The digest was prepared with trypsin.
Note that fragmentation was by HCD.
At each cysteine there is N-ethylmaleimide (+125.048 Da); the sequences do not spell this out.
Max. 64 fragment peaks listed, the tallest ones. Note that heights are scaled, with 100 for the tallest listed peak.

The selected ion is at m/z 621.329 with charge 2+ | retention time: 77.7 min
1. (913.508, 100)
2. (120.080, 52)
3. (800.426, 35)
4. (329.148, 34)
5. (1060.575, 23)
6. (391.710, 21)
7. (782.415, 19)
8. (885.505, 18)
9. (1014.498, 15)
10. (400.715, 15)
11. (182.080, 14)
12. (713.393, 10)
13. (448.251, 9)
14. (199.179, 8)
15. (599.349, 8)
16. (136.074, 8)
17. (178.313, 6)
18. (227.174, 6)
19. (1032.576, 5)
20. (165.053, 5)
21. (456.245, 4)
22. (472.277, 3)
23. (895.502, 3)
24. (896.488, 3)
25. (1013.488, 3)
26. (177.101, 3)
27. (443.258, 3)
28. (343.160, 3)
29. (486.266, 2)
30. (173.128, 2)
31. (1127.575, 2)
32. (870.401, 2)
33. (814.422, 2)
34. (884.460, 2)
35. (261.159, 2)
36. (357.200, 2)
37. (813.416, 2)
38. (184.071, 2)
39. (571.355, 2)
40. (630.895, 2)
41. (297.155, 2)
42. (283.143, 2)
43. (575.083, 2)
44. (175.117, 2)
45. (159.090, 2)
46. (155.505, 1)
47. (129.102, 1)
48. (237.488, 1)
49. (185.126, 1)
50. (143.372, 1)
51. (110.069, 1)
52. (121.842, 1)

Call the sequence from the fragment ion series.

The precursor at m/z 621.329, charge 2+, has a neutral mass of 1240.643 Da.

b series, read from the N-terminus, starting from a proton (1.007):
b ion 486.266: +485.259 = an unresolved gap
b ion 599.349: +113.083 = L/I
b ion 713.393: +114.044 = N
b ion 800.426: +87.033 = S
b ion 913.508: +113.082 = L/I
b ion 1060.575: +147.067 = F
Gap from the last b ion to MH+ - H2O: 163.07 = Y

From these steps alone: {485.259}LNSLFY. Leu and Ile weigh the same, so both are written L.

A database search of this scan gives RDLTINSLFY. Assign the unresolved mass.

485.259: RDLT, 485.260 by calculation
Its calculated mass is 1240.645 Da, and the precursor gives 1240.643.

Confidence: confident
Ions assigned:
913.508,b8
120.080,F immonium
800.426,b7
329.148,y2
1060.575,b9
391.710,b7-H2O++
782.415,b7-H2O
400.715,b7++
182.080,y1
713.393,b6
448.251,b8-H2O++
599.349,b5
136.074,Y immonium
1032.576,a9
895.502,b8-H2O
896.488,b8-NH3
486.266,b4
261.159,internal LF
357.200,b6++
571.355,a5